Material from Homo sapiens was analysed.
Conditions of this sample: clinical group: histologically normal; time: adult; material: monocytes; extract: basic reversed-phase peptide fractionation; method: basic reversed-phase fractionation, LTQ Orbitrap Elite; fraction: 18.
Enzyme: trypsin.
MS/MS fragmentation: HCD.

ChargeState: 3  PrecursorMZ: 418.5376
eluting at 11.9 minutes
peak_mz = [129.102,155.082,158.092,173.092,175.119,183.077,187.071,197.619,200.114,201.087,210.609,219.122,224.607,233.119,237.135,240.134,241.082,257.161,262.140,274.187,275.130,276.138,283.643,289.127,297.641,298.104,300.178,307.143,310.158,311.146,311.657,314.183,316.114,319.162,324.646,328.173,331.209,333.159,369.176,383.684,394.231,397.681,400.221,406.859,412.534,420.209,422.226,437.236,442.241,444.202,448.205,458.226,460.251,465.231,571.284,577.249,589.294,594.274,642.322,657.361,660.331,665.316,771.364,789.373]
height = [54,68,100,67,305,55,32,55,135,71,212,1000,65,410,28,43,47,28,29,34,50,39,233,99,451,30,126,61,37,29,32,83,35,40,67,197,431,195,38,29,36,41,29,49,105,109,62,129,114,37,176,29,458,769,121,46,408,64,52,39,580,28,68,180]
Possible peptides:
#1 (carb)-RQHEAEEGVR (99%)
Calculated mass: 1252.5909 Da
Explained intensity: 72%
Bond coverage: 9 of 9
Protein's organism: Homo sapiens
Measured neutral mass: 1252.591 Da
Identified fragments:
m/z 175.12: y1
m/z 274.19: y2
m/z 331.21: y3
m/z 460.25: y4
m/z 589.29: y5
m/z 660.33: y6
m/z 789.37: y7
m/z 200.11: b1
m/z 328.17: b2
m/z 465.23: b3
m/z 233.12: b3++
m/z 594.27: b4
m/z 297.64: b4++
m/z 665.32: b5
m/z 333.16: b5++
m/z 397.68: b6++
m/z 158.09: y1-NH3
m/z 257.16: y2-NH3
m/z 314.18: y3-NH3
m/z 442.24: y4-H2O
m/z 571.28: y5-H2O
m/z 642.32: y6-H2O
m/z 771.36: y7-H2O
m/z 311.15: b2-NH3
m/z 448.21: b3-NH3
m/z 224.61: b3-NH3++
m/z 577.25: b4-NH3
m/z 289.13: b4-NH3++
m/z 324.65: b5-NH3++
m/z 300.18: a2
m/z 437.24: a3
m/z 412.53: precursor-H2O+++
m/z 173.09: int. EA-CO
m/z 183.08: int. EA-H2O
m/z 187.07: int. EG
m/z 201.09: int. EA
m/z 298.10: int. EEG-H2O
m/z 316.11: int. EEG